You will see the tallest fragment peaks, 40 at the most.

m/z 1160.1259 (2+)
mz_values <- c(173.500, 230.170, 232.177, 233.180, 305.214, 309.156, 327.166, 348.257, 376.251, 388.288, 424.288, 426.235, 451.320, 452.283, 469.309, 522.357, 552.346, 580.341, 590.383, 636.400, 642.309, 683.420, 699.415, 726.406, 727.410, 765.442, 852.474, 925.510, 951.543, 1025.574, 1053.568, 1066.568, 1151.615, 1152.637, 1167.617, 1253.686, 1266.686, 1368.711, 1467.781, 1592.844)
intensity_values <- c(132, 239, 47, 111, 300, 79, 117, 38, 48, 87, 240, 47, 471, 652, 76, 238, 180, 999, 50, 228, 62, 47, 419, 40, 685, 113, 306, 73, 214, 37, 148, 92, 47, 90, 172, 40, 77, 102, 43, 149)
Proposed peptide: (tmtpro)-FQFPTQVTDVSENAK(tmtpro)
Assignment confidence: near certain, 99%
Molecular formula: C92[13C]14H165N21[15N]4O32 | Monoisotopic mass: 2318.2404 Da | Backbone bonds with an ion: 13 of 14 | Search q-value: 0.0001 | Protein: Serine/threonine-protein kinase MRCK alpha (Cdc42bpa, O54874) | Taxon: Rattus norvegicus | Measured neutral mass: 2318.237 Da
Ions assigned: {"b2": 580.341, "b3": 727.410, "b1": 452.283, "y1": 451.320, "a3": 699.415, "y5": 852.474, "intact tag": 305.214, "a1": 424.288, "y2": 522.357, "y3": 636.400, "y6": 951.543, "a2": 552.346, "y8": 1167.617, "y12": 1592.844, "b6": 1053.568, "internal-PTQ": 327.166, "y4": 765.442, "b9": 1368.711, "y7": 1066.568, "b7": 1152.637, "internal-PTQ-H2O": 309.156, "y9": 1266.686, "b5": 925.510, "internal-PTQVTD": 642.309, "p-NH3++": 1151.615, "internal-PTQV": 426.235, "b10": 1467.781, "b8": 1253.686, "a6": 1025.574}

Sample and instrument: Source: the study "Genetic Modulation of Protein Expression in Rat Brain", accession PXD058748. The sample derives from Rattus norvegicus. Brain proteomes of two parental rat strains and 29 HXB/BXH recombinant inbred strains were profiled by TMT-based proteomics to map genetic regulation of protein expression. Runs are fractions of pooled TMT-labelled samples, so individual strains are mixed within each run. Digestion of the proteins employed trypsin. Precursors were fragmented using HCD; instrument: Orbitrap Fusion.